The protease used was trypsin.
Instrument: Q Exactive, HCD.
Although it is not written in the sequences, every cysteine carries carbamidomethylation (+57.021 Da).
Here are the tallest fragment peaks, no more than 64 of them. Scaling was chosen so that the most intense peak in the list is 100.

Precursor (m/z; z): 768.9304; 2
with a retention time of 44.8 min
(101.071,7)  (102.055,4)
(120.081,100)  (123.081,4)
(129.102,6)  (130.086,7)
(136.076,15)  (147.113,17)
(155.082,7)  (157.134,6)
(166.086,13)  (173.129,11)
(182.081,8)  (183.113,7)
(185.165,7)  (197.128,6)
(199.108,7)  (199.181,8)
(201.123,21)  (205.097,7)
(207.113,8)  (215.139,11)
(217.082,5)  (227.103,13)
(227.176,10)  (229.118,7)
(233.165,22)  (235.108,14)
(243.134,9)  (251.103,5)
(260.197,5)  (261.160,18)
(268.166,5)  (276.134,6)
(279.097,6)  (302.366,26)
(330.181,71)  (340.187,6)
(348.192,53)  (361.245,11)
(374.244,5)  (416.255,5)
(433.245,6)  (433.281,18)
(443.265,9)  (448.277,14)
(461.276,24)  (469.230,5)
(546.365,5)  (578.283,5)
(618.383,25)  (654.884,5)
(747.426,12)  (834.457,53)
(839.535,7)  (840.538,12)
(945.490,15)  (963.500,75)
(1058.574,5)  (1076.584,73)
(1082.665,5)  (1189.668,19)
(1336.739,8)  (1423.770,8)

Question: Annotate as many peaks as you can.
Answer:
147.113	y(1)
260.197	y(2)
361.245	y(3)
448.277	y(4)
618.383	y(6)
747.426	y(7)
834.457	y(8)
963.500	y(9)
1076.584	y(10)
1189.668	y(11)
1336.739	y(12)
1423.770	y(13)
201.123	b(2)
348.192	b(3)
461.276	b(4)
129.102	y(1)-H2O
130.086	y(1)-NH3
945.490	y(9)-H2O
1058.574	y(10)-H2O
183.113	b(2)-H2O
330.181	b(3)-H2O
443.265	b(4)-H2O
173.129	a(2)
433.281	a(4)
197.128	internal TI-H2O
199.181	internal LL-CO
207.113	internal SF-CO
215.139	internal TI
217.082	internal ES
227.176	internal LL
233.165	internal FL-CO
235.108	internal SF
243.134	internal LE
261.160	internal FL
374.244	internal FLL
102.055	immonium E
120.081	immonium F

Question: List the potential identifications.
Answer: ISFLLESEGLSTIK [high, 99%]